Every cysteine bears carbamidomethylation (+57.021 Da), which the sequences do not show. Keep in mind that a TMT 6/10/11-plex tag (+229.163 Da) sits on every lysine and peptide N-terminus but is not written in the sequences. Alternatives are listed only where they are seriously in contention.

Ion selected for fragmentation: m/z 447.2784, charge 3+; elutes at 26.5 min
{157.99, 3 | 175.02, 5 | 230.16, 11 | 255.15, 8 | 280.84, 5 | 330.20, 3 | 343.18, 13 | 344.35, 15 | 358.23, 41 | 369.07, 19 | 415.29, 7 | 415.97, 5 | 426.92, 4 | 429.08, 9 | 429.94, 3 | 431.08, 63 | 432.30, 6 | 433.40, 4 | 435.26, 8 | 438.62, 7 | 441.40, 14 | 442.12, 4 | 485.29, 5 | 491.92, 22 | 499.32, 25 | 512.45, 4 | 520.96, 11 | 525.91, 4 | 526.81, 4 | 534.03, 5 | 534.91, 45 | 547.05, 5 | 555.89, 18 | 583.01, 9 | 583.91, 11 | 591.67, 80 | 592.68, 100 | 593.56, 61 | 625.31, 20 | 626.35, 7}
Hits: {"QKPGQAPR": "99%"}
Elemental formula: C53[13C]8H104N16[15N]2O15
Calculated mass: 1338.8138 Da
Mass error: -0.3 ppm
Intensity explained: 31%
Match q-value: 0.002
Measured neutral mass: 1338.813 Da
Termini: one end was not made by the enzyme
Matched peaks: {"175.02": "y1", "255.15": "y2-NH3", "330.20": "a1", "343.18": "y3", "358.23": "b1", "435.26": "b4++", "441.40": "p-H2O+++", "491.92": "y7++", "499.32": "b5++", "534.91": "b6++", "625.31": "y6", "626.35": "y6 isotope"}

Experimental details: Origin (species): Homo sapiens. Recorded for this sample: material: bronchoalveolar lavage fluid supernatant; mixed groups: active TB pretreatment and end of treatment in one TMT set; extract: albumin and IgG depleted, C18 StageTip fractionated peptides; fraction: fraction 5. Proteolysis: trypsin. Fragmentation was carried out by CID, with Orbitrap Fusion Lumos as the instrument. The fragment scans are low resolution (about ±0.5 m/z).